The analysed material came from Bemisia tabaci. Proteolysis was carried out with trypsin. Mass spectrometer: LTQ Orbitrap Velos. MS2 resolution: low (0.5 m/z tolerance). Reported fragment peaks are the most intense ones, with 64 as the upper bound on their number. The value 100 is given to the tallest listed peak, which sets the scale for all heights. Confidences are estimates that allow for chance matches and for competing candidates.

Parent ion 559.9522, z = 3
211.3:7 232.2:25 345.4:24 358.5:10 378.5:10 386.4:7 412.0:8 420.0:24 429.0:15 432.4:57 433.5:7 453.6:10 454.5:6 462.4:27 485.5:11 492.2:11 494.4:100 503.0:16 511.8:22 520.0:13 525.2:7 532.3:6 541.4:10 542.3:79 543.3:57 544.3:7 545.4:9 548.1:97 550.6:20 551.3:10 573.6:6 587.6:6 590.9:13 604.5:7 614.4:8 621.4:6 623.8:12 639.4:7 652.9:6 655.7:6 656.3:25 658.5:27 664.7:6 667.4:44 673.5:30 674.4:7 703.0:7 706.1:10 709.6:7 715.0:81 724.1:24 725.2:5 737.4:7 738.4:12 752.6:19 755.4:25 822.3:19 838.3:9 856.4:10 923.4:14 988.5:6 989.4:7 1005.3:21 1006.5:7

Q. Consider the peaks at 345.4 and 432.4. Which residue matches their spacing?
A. The gap comes to 87.0. The residue that fits is serine (S), residue mass 87.0.

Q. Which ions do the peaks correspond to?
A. b9-H2O(2+) 494.4, b13-H2O(2+) 715.0, y5-H2O 542.3, y4 432.4, b12(2+) 667.4, y6 673.5, y8(2+) 462.4, b12-H2O(2+) 658.5, y2 232.2, b7 755.4, b6 656.3, b13(2+) 724.1, y3 345.4, b8-H2O(2+) 420.0, y9(2+) 511.8, b9 1005.3, y7 822.3, b14(2+) 752.6, y9-H2O(2+) or b9(2+) 503.0, b8(2+) 429.0, y8 923.4, b11(2+) 623.8, b7(2+) 378.5, b8 856.4, y7(2+) 412.0, b7-H2O 737.4, b6-NH3 639.4, y6 isotope 674.4, y4 isotope 433.5, b9 isotope 1006.5, y12-H2O(2+) 652.9, b9-NH3 988.5

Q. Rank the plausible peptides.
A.
1) QNLNSVVTC[+45.9877]LQSLGR (prob. 99%)

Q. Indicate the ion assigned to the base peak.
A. The peak at m/z 494.4 is b9-H2O(2+): the first 9 residues (QNLNSVVTC), charge 2+ after loss of water.

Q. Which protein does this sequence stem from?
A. Transgelin (BEMITA_LOCUS3501, A0A9P0F057), residues 117 to 131.